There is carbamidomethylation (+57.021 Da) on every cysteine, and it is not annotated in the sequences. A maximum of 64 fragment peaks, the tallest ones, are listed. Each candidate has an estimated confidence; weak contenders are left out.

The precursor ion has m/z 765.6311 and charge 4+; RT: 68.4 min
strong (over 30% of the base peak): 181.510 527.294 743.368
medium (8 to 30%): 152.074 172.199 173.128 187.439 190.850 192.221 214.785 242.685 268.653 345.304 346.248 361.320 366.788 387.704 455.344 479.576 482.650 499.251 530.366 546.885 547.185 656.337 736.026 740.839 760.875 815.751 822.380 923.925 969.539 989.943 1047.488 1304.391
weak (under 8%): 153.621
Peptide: LCLGGNKLCNEDVMELMLLLSEPSAPR [possible]
Fragment matches: 527.294 y5 | 656.337 y6 | 743.368 y7 | 969.539 y9 | 815.751 y21(3+) | 923.925 b16(2+)

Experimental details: The analysed material came from Chlamydomonas reinhardtii. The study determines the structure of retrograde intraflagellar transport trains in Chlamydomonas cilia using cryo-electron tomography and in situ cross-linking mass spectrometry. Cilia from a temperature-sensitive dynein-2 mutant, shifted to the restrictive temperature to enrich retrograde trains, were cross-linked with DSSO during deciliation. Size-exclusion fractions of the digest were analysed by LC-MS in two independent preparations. Experimental condition: strain: CC-4422 (dhc1b-3, mt+); genotype: dhc1b-3 temperature-sensitive dynein-2 heavy chain mutant; material: cilia; treatment: 34 °C for 10 hours, in situ DSSO cross-linking; medium: Tris-acetate-phosphate (TAP); extract: DSSO cross-linked peptides, size exclusion chromatography fraction; fraction: SEC A4. Digested with trypsin. MS instrument: Orbitrap Eclipse.